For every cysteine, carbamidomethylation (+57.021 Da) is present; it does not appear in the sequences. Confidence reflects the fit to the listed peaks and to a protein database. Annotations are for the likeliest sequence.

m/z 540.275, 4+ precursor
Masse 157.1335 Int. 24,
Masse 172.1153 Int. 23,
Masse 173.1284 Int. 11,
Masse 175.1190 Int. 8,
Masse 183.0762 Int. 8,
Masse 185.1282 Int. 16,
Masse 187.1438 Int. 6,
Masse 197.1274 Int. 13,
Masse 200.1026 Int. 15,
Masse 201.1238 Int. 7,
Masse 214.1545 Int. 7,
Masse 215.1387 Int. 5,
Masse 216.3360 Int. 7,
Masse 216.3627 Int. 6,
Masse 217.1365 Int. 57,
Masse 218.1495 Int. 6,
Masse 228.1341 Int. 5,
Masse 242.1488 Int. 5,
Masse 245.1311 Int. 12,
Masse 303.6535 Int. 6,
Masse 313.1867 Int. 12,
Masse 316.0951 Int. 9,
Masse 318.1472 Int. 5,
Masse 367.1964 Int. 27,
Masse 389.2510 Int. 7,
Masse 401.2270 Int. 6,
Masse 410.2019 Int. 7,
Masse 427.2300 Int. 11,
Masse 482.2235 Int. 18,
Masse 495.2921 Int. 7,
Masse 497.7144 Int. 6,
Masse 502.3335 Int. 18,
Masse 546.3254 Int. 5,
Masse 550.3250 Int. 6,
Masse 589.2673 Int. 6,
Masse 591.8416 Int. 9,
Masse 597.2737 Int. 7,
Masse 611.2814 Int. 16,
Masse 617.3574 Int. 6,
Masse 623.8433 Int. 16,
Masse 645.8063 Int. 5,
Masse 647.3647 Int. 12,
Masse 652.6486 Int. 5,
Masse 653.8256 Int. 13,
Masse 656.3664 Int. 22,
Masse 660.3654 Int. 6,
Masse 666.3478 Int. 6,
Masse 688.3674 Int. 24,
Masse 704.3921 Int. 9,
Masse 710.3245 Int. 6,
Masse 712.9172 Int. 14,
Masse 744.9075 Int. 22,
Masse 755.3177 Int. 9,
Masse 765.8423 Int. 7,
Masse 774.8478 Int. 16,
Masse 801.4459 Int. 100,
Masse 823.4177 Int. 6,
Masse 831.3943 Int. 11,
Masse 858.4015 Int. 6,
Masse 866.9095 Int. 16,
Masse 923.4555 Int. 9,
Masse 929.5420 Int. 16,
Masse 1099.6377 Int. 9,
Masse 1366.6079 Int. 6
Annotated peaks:
* 157.1335 = a2
* 185.1282 = b2
* 313.1867 = b3
* 367.1964 = y3
* 482.2235 = y4
* 589.2673 = y10^2
* 645.8063 = y11^2
* 710.3245 = y12^2
* 755.3177 = y7
* 765.8423 = y13-H2O^2
* 774.8478 = y13^2
* 831.3943 = y14^2
* 858.4015 = y15-NH3^2
* 866.9095 = y15^2
* 923.4555 = y16^2
Sequences that fit:
1. LAQLAIEELRHETGDN(deam)GYK - 98%
Calculated monoisotopic mass: 2157.0702 Da
Source protein: NH(3)-dependent NAD(+) synthetase (nadE, Q8CWY4)
Organism: Streptococcus mutans
Observed mass: 2157.071 Da

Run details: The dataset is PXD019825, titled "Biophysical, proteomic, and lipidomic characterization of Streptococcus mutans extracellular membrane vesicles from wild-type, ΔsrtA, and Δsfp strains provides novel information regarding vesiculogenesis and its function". Organism(s): Streptococcus mutans serotype C. Experimental condition: material: cytoplasmic membrane; medium: Terleckyj defined medium; genotype: wild type. The proteins had been digested by trypsin. Data were collected on Q Exactive HF.